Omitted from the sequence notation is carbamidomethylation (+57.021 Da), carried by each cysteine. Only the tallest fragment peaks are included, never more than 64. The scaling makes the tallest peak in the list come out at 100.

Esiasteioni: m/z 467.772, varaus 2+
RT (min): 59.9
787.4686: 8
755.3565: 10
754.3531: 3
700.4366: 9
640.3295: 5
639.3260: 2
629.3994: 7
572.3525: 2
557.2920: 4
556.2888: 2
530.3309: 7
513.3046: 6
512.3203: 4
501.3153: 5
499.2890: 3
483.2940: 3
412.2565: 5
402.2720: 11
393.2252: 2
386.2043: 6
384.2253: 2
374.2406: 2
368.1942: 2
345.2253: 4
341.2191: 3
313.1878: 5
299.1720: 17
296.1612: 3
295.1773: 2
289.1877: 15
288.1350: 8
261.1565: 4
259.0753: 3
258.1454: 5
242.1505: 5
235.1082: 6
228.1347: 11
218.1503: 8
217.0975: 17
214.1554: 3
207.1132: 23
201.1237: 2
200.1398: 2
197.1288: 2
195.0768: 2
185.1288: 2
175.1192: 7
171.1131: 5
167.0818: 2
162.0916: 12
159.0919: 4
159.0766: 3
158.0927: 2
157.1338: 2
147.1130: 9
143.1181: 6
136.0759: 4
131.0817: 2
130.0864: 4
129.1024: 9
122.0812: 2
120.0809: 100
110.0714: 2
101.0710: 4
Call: FSAVQIAAK (firm, 99%)
Elemental formula: C43H71N11O12
Theoretical neutral mass: 933.5284 Da
Bonds covered: 8 of 8
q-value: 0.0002
Matched peaks:
147.1130	y1
218.1503	y2
289.1877	y3
402.2720	y4
530.3309	y5
629.3994	y6
700.4366	y7
787.4686	y8
235.1082	b2
129.1024	y1-H2O
130.0864	y1-NH3
200.1398	y2-H2O
201.1237	y2-NH3
513.3046	y5-NH3
217.0975	b2-H2O
288.1350	b3-H2O
207.1132	a2
131.0817	SA-CO internal
143.1181	AV-CO internal
157.1338	IA-CO internal
159.0766	SA internal
171.1131	AV internal
185.1288	IA internal
214.1554	QI-CO internal
228.1347	VQ internal
242.1505	QI internal
258.1454	SAV internal
299.1720	AVQ internal
313.1878	QIA internal
341.2191	VQI internal
384.2253	QIAA internal
386.2043	SAVQ internal
412.2565	AVQI internal
101.0710	imm(Q)
120.0809	imm(F)

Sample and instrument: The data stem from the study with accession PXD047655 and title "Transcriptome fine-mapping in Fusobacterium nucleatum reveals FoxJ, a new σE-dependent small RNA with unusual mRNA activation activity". Organism(s): Fusobacterium nucleatum subsp. nucleatum ATCC 23726. Recorded for this sample: strain: ATCC 23726; material: cells; genome: NZ_CP028109.1. The enzyme used for digestion was trypsin. Spectra were acquired by HCD fragmentation; the instrument was Orbitrap Fusion.